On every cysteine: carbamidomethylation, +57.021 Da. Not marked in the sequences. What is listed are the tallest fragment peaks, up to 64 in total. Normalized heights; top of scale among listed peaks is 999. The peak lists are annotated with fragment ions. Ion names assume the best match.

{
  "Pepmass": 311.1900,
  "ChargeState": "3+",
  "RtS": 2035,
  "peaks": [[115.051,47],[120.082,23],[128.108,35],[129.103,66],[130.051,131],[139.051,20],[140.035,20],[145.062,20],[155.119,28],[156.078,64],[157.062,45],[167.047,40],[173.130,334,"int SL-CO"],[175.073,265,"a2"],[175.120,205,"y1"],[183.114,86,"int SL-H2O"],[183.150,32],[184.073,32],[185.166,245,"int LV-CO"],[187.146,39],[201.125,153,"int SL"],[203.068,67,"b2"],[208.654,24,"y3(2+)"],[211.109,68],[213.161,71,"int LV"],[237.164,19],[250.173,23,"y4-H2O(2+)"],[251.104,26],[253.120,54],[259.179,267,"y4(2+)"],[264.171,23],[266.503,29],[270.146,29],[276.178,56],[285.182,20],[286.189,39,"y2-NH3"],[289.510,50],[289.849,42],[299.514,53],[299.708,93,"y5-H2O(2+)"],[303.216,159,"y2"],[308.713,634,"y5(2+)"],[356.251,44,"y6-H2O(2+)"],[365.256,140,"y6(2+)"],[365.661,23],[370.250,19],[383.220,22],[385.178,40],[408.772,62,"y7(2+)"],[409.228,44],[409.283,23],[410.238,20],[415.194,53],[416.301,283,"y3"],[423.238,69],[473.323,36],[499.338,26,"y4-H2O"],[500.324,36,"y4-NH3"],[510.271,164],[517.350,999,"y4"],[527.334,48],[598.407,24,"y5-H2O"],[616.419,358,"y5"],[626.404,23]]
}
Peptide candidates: {"DSLVTLKR": "strong"}
Calculated monoisotopic mass: 930.5498 Da
Precursor error: -1.8 ppm
Backbone bonds with an ion: 7 of 7
From protein: Intersectin-1 (ITSN1, Q15811)
Location: 563-570
Neutral mass: 930.548 Da
Order not shown by the fragments: none

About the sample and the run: The sample was sourced from Homo sapiens. Proteolysis: trypsin. How were the ions fragmented? By HCD.